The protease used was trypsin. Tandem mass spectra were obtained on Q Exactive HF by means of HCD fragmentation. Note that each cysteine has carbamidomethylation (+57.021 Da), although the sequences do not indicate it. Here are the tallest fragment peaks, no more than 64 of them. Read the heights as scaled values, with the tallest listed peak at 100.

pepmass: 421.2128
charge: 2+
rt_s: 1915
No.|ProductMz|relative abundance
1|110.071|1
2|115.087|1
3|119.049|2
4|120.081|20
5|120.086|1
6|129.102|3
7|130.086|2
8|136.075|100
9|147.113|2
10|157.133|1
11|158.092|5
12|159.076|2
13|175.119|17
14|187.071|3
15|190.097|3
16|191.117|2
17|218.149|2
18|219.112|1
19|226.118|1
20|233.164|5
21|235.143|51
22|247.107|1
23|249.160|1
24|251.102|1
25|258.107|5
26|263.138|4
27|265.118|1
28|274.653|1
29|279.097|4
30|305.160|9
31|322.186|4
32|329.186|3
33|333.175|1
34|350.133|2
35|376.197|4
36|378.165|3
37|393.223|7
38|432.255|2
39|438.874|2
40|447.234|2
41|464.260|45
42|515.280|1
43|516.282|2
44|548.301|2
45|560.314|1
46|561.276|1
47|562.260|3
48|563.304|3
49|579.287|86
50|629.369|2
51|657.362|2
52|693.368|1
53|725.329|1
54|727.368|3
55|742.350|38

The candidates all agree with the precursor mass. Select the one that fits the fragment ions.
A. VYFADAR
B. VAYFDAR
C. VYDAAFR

Answer: C (VYDAAFR).

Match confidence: 0.99
Fragment annotation: 136.075: immonium Y | 579.287: y5 | 235.143: a2 | 464.260: y4 | 742.350: y6 | 120.081: immonium F | 175.119: y1 | 305.160: y2-NH3 | 393.223: y3 | 158.092: y1-NH3 | 258.107: internal DAA | 263.138: b2 | 279.097: internal YD | 376.197: y3-NH3 | 322.186: y2 | 187.071: internal DA | 378.165: b3 | 562.260: y5-NH3 | 350.133: internal YDA | 191.117: internal AF-CO | 159.076: internal DA-CO | 447.234: y4-NH3 | 251.102: internal YD-CO | 725.329: y6-NH3 | 219.112: internal AF | 561.276: y5-H2O